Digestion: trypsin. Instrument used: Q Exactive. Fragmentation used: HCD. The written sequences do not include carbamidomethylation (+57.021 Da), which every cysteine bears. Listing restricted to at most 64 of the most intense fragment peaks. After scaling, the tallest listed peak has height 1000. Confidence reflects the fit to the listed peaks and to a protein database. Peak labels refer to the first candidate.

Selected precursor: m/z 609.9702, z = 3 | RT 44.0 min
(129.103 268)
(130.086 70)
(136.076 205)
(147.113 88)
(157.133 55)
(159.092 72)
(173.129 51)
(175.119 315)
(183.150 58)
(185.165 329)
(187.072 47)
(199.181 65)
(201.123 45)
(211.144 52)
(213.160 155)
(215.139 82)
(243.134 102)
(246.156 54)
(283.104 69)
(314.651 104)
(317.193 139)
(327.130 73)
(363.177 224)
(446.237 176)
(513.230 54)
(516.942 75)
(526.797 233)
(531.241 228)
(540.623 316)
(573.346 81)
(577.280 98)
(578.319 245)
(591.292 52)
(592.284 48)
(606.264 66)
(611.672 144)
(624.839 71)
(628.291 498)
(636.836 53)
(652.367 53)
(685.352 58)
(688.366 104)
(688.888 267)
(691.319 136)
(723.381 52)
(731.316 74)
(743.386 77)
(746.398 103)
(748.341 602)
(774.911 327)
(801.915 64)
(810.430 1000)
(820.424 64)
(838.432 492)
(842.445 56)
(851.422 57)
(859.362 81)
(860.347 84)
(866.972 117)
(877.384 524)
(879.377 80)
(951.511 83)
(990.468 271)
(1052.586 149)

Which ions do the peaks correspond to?
y1 175.119; y2 246.156; y3 317.193; y4 446.237; y5 577.280; y6 691.319; y7 748.341; y8 877.384; y9 990.468; b2 187.072; b5 531.241; b6 628.291; b6^2+ 314.651; b7^2+ 363.177; b8 838.432; b9 951.511; y7-17 731.316; b5-18 513.230; b8-18 820.424; internal PI-28 183.150; internal PI 211.144; internal IE-28 215.139; internal IE 243.134

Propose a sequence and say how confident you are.
- DAKTDPPIIEGNMEAAR (almost certain)

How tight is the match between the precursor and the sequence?
The error is +3.0 ppm relative to the theoretical m/z of 609.9684.

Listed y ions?
y1, y2, y3, y4, y5, y6, y7, y8 and y9.